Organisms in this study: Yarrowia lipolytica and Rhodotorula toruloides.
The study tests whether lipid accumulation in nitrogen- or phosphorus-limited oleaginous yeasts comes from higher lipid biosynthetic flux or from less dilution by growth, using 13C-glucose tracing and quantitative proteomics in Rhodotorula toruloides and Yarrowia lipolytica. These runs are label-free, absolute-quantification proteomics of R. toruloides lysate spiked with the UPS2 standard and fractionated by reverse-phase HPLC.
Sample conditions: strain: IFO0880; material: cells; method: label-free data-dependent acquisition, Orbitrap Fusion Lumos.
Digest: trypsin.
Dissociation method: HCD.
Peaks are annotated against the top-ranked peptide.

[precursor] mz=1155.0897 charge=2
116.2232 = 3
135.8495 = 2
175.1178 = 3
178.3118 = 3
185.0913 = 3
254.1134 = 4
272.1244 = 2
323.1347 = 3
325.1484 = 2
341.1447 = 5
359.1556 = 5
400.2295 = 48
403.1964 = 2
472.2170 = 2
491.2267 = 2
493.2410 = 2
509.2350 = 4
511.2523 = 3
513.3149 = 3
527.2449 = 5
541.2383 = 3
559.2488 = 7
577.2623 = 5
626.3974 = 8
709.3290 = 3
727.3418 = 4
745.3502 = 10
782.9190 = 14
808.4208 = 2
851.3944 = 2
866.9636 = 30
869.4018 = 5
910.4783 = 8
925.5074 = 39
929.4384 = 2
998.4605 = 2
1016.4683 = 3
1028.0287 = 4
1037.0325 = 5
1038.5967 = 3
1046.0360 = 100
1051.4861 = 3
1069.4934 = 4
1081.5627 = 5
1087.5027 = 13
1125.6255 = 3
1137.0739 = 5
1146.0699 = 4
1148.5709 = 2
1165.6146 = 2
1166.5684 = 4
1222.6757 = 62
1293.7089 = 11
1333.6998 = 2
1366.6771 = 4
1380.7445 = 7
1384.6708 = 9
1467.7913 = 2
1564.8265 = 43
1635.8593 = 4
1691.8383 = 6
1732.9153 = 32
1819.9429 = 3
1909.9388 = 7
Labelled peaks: 175.1178 y_1 +R, 400.2295 y_4 +PGA, 513.3149 y_5 +I, 626.3974 y_6 +L, 925.5074 y_9 +PSD, 1038.5967 y_10 +L, 1125.6255 y_11 +S, 1222.6757 y_12 +P, 1293.7089 y_13 +A, 1380.7445 y_14 +S, 1467.7913 y_15 +S, 1564.8265 y_16 +P, 782.9190 y_16++, 1635.8593 y_17 +A, 1732.9153 y_18 +P, 866.9636 y_18++, 1819.9429 y_19 +S, 910.4783 y_19++, 1046.0360 y_22++ +PSS, 1081.5627 y_23++ +A, 403.1964 b_4, 577.2623 b_6 +SS, 745.3502 b_8 +PA, 929.4384 b_10 +PS, 1016.4683 b_11 +S, 1087.5027 b_12 +A, 1384.6708 b_15 +PSL, 1909.9388 b_20, 1037.0325 y_22-H2O++, 472.2170 b_5-H2O, 559.2488 b_6-H2O, 727.3418 b_8-H2O, 998.4605 b_11-H2O, 1069.4934 b_12-H2O, 185.0913 int. PS, 254.1134 int. PSS-H2O, 272.1244 int. PSS, 359.1556 int. PSSS, 511.2523 int. PAPSSA, 527.2449 int. PSSSPA
ID: FAPSSSPAPSSAPSLPSDLIPGAR
Confidence: 0.99
Elemental formula: C102H161N27O34; Calculated monoisotopic mass: 2308.1699 Da; Backbone bonds with an ion: 18 of 23; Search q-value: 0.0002; Protein's organism: Rhodotorula toruloides; Order not fixed by the main ion series: P3-S4, P16-D18, P21-A23